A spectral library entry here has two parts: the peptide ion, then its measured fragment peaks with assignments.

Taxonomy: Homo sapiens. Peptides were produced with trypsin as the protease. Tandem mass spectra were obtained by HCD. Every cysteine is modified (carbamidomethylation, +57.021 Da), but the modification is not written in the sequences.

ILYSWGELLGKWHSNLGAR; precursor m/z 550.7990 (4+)
Mz: 199.181 i: 999 annotation: a2
Mz: 769.415 i: 818 annotation: y14++
Mz: 136.076 i: 703 annotation: immonium Y
Mz: 905.970 i: 613 annotation: y16++
Mz: 862.456 i: 482 annotation: y15++
Mz: 509.992 i: 469
Mz: 563.300 i: 469 annotation: y10++
Mz: 754.395 i: 429 annotation: y7
Mz: 239.095 i: 423
Mz: 159.092 i: 416 annotation: immonium W
Mz: 619.842 i: 405 annotation: y11++
Mz: 227.175 i: 392 annotation: b2
Mz: 658.672 i: 353 annotation: y17+++
Mz: 617.337 i: 345 annotation: y6
Mz: 676.885 i: 319 annotation: y12++ isotope
Mz: 496.994 i: 315
Mz: 575.305 i: 306 annotation: y15+++
Mz: 223.108 i: 263 annotation: internal-YS-CO
Mz: 940.485 i: 258
Mz: 249.159 i: 255 annotation: internal-LY-CO
Mz: 520.995 i: 230
Mz: 507.976 i: 230
Mz: 676.381 i: 217 annotation: y12++
Mz: 575.976 i: 211
Mz: 539.006 i: 207
Mz: 604.654 i: 202 annotation: y16+++ isotope
Mz: 297.030 i: 184
Mz: 274.118 i: 177 annotation: internal-SW
Mz: 569.964 i: 175
Mz: 479.970 i: 171
Mz: 251.102 i: 166 annotation: internal-YS
Mz: 604.320 i: 164 annotation: y16+++
Mz: 369.121 i: 153
Mz: 295.104 i: 139
Mz: 652.999 i: 139
Mz: 246.124 i: 136 annotation: internal-SW-CO
Mz: 506.978 i: 87
Mz: 740.905 i: 87 annotation: y13++
Mz: 652.662 i: 87
Mz: 129.103 i: 84
Mz: 279.018 i: 82
Mz: 569.629 i: 81
Mz: 760.412 i: 79 annotation: y14-H2O++
Mz: 1125.591 i: 78 annotation: y10
Mz: 221.085 i: 76
Mz: 392.993 i: 76
Mz: 284.009 i: 73
Mz: 225.043 i: 71
Mz: 199.164 i: 68
Mz: 535.288 i: 67
Mz: 2054.907 i: 67
Mz: 2055.569 i: 64
Mz: 465.961 i: 58
Mz: 1238.686 i: 57 annotation: y11
Mz: 599.316 i: 56
Mz: 277.155 i: 56 annotation: internal-LY
Mz: 483.001 i: 55
Mz: 419.170 i: 53
Mz: 460.185 i: 53 annotation: internal-SWGE
Mz: 299.060 i: 52
Mz: 1190.682 i: 51
Mz: 697.480 i: 51
Mz: 988.502 i: 50
Mz: 313.115 i: 50
Conf.: firm, 99%

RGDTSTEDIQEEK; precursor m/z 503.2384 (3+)
Mz: 102.055 i: 999 annotation: immonium E
Mz: 761.371 i: 476 annotation: y6
Mz: 517.236 i: 470 annotation: b5
Mz: 600.274 i: 455 annotation: b6-H2O
Mz: 499.226 i: 433 annotation: b5-H2O
Mz: 329.157 i: 383 annotation: b3
Mz: 646.343 i: 339 annotation: y5
Mz: 129.102 i: 336 annotation: y1-H2O
Mz: 516.233 i: 334 annotation: y4-NH3
Mz: 862.352 i: 330 annotation: b8
Mz: 201.123 i: 323
Mz: 147.113 i: 314 annotation: y1
Mz: 430.202 i: 284 annotation: b4
Mz: 245.077 i: 271 annotation: internal-ED
Mz: 276.155 i: 270 annotation: y2
Mz: 137.116 i: 248
Mz: 533.253 i: 248 annotation: y4
Mz: 618.282 i: 230 annotation: b6
Mz: 157.061 i: 229
Mz: 387.190 i: 226 annotation: y3-H2O
Mz: 890.410 i: 210 annotation: y7
Mz: 185.056 i: 209
Mz: 405.200 i: 209 annotation: y3
Mz: 258.145 i: 203 annotation: y2-H2O
Mz: 619.350 i: 201
Mz: 175.119 i: 199
Mz: 291.635 i: 184
Mz: 130.086 i: 183 annotation: y1-NH3
Mz: 130.050 i: 181
Mz: 489.243 i: 177 annotation: a5
Mz: 515.245 i: 145 annotation: y4-H2O
Mz: 747.325 i: 144 annotation: b7
Mz: 299.063 i: 142
Mz: 872.388 i: 141
Mz: 227.066 i: 139 annotation: internal-ED-H2O
Mz: 101.071 i: 139 annotation: immonium Q
Mz: 258.108 i: 139 annotation: internal-QE
Mz: 241.082 i: 135
Mz: 129.066 i: 133
Mz: 136.076 i: 133
Mz: 217.082 i: 125 annotation: internal-DT
Mz: 181.061 i: 123
Mz: 461.284 i: 123
Mz: 603.782 i: 122
Mz: 342.158 i: 122
Mz: 231.097 i: 117 annotation: internal-TE
Mz: 203.102 i: 116 annotation: y3++
Mz: 240.135 i: 111
Mz: 485.220 i: 74
Mz: 826.337 i: 70
Mz: 100.040 i: 67
Mz: 153.066 i: 67
Mz: 819.430 i: 66
Mz: 213.086 i: 65 annotation: internal-TE-H2O
Mz: 590.291 i: 63 annotation: a6
Mz: 549.310 i: 63
Mz: 199.071 i: 62 annotation: internal-DT-H2O
Mz: 277.637 i: 61
Mz: 491.559 i: 61
Mz: 346.126 i: 59 annotation: internal-TED
Mz: 173.056 i: 59 annotation: internal-GD
Mz: 252.179 i: 59
Mz: 412.192 i: 59 annotation: b4-H2O
Mz: 240.097 i: 58 annotation: internal-QE-H2O
Conf.: firm, 99%

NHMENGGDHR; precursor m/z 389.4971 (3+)
Mz: 312.178 i: 999 annotation: y2
Mz: 371.229 i: 627
Mz: 110.072 i: 499 annotation: immonium H
Mz: 372.188 i: 479
Mz: 147.113 i: 472
Mz: 252.109 i: 470 annotation: b2
Mz: 235.083 i: 371 annotation: b2-NH3
Mz: 175.119 i: 367 annotation: y1
Mz: 129.102 i: 354
Mz: 156.593 i: 285 annotation: y2++
Mz: 104.053 i: 266 annotation: immonium M
Mz: 512.192 i: 257 annotation: b4
Mz: 373.172 i: 238
Mz: 372.471 i: 208
Mz: 383.150 i: 205 annotation: b3
Mz: 130.086 i: 200
Mz: 603.320 i: 193
Mz: 541.248 i: 186 annotation: y5
Mz: 311.123 i: 182
Mz: 210.754 i: 178
Mz: 271.128 i: 172 annotation: y5++
Mz: 242.617 i: 157 annotation: y4++
Mz: 345.808 i: 148
Mz: 375.152 i: 145
Mz: 136.076 i: 137
Mz: 214.106 i: 130 annotation: y3++
Mz: 655.290 i: 128 annotation: y6
Mz: 226.119 i: 124
Mz: 226.082 i: 121 annotation: internal-EN-H2O
Mz: 147.076 i: 119
Mz: 427.205 i: 117 annotation: y3
Mz: 372.142 i: 117
Mz: 378.147 i: 112
Mz: 196.587 i: 107
Mz: 484.227 i: 106 annotation: y4
Mz: 102.055 i: 103 annotation: immonium E
Mz: 767.307 i: 98 annotation: y7-NH3
Mz: 224.115 i: 59 annotation: a2
Mz: 299.062 i: 57
Mz: 223.064 i: 56
Mz: 247.108 i: 56
Mz: 366.467 i: 56
Mz: 233.096 i: 53
Mz: 366.123 i: 51 annotation: b3-NH3
Mz: 294.167 i: 51 annotation: y2-H2O
Mz: 383.666 i: 50 annotation: y7-H2O++
Mz: 129.066 i: 48
Mz: 495.164 i: 47 annotation: b4-NH3
Mz: 215.139 i: 46
Mz: 175.071 i: 45
Mz: 112.087 i: 45 annotation: immonium R-NH3
Mz: 210.784 i: 45
Mz: 210.775 i: 44
Mz: 217.072 i: 42
Mz: 383.821 i: 39 annotation: parent-NH3+++
Mz: 166.061 i: 38
Mz: 244.093 i: 38 annotation: internal-EN
Mz: 351.482 i: 38 annotation: y9+++
Mz: 449.677 i: 37 annotation: y8-NH3++
Mz: 478.137 i: 37
Mz: 302.117 i: 36
Mz: 319.636 i: 36 annotation: y6-NH3++
Mz: 784.334 i: 36 annotation: y7
Mz: 349.134 i: 34
Conf.: firm, 99%